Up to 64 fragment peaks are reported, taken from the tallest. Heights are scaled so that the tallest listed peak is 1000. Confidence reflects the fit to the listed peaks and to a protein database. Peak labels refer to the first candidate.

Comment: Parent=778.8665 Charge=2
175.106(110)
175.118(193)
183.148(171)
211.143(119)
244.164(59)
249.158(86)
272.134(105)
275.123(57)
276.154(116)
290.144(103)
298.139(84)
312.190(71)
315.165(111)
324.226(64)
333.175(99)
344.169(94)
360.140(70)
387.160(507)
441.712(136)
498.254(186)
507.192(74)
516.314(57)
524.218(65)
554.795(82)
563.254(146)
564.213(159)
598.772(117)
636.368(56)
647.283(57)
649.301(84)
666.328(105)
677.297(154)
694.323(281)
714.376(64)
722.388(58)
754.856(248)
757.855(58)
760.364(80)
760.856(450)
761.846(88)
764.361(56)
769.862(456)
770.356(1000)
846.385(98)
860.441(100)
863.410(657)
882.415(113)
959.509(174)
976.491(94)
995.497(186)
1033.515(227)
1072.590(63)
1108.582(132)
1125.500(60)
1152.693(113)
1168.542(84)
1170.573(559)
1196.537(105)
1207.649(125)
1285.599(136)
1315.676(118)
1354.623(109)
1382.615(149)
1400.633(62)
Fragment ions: y1 175.118; int LP-CO 183.148; int LP 211.143; b2 272.134; y2-NH3 344.169; b3 387.160; b4-NH3 507.192; b4 524.218; b10++ 563.254; b5-NH3 564.213; b11++ 598.772; a6 666.328; b6-NH3 677.297; b6 694.323; p-H2O++ 769.862; p-NH3++ 770.356; y7-NH3 846.385; y7 863.410; y8 976.491; y9 1033.515; b10 1125.500; a11 1168.542; y10 1170.573; b11 1196.537; y11 1285.599; a12 1354.623; b12 1382.615
Assignment: S[Formyl]RDHGLPGYNAWR 50%; [Formyl]-SRDHGLPGYNAWR 35%
Too few site-determining ions to place the modification firmly.
Observed mass: 1555.718 Da

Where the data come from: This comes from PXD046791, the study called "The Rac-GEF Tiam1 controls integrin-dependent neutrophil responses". Material from Mus musculus was analysed. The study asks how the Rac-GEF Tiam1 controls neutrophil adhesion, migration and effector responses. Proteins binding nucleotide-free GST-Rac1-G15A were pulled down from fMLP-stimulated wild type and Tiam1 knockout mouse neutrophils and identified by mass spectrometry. The sample: material: neutrophils; treatment: fMLP; bait GST-Rac1-G15A; extract: GST-Rac1-G15A pull-down, high-pH reversed-phase fractions. For digestion, trypsin was used. Instrument: Orbitrap Fusion Lumos, HCD.